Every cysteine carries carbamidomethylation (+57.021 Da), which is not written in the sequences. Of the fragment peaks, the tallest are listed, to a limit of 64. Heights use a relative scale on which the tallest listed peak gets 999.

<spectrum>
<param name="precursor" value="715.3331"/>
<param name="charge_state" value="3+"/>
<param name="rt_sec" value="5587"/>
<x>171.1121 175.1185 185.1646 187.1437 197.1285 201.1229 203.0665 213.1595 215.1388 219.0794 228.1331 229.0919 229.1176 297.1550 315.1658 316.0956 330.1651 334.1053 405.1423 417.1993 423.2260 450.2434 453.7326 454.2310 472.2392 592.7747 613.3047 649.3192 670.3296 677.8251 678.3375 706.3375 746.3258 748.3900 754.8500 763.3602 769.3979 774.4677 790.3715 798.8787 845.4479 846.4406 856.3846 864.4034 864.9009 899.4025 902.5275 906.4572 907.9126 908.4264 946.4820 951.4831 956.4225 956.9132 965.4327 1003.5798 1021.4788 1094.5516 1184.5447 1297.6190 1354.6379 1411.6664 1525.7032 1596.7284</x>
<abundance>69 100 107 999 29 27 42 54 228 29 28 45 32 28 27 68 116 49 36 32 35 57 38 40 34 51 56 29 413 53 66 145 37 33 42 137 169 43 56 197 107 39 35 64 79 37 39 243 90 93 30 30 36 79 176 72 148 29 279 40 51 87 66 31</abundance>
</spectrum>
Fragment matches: 175.1185 (y1), 450.2434 (y4), 613.3047 (y5), 670.3296 (y6), 769.3979 (y7), 906.4572 (y8), 453.7326 (y8++), 1021.4788 (y9), 1184.5447 (y10), 592.7747 (y10++), 1297.6190 (y11), 649.3192 (y11++), 1354.6379 (y12), 677.8251 (y12++), 1411.6664 (y13), 706.3375 (y13++), 1525.7032 (y14), 763.3602 (y14++), 1596.7284 (y15), 798.8787 (y15++), 864.4034 (y16++), 907.9126 (y17++), 965.4327 (y18++), 215.1388 (b2), 330.1651 (b3), 417.1993 (b4), 754.8500 (y14-NH3++), 790.3715 (y15-NH3++), 899.4025 (y17-NH3++), 956.4225 (y18-H2O++), 956.9132 (y18-NH3++), 197.1285 (b2-H2O), 187.1437 (a2), 171.1121 (GI internal), 201.1229 (LD-CO internal), 203.0665 (DS internal), 219.0794 (SM internal), 228.1331 (GGI internal), 229.0919 (NGG internal), 229.1176 (LD internal), 316.0956 (DSM-H2O internal), 334.1053 (DSM internal), 405.1423 (DSMA internal), 454.2310 (y8++ isotope), 864.9009 (y16++ isotope)
Candidate: TLDSMANGGIYDHVGYGFAR (prob. 0.99)
Mods: none; Mass error: -0.8 ppm; Matched intensity: 84%; Bonds covered: 16 of 19; Protein match: Spermatogenesis-associated protein 20-like TRX domain-containing protein (BATR1942_18470, A0ABM5M3A2); Residues: 236-255; Species: Bacillus atrophaeus

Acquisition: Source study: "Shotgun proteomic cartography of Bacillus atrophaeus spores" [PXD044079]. Organism(s): Bacillus atrophaeus ATCC 9372. Conditions of this sample: strain: ATCC 9372; material: spores; extract: SDS-PAGE single band, trypsin digest. The enzyme used for digestion was trypsin. What were the spectra measured on? Q Exactive HF.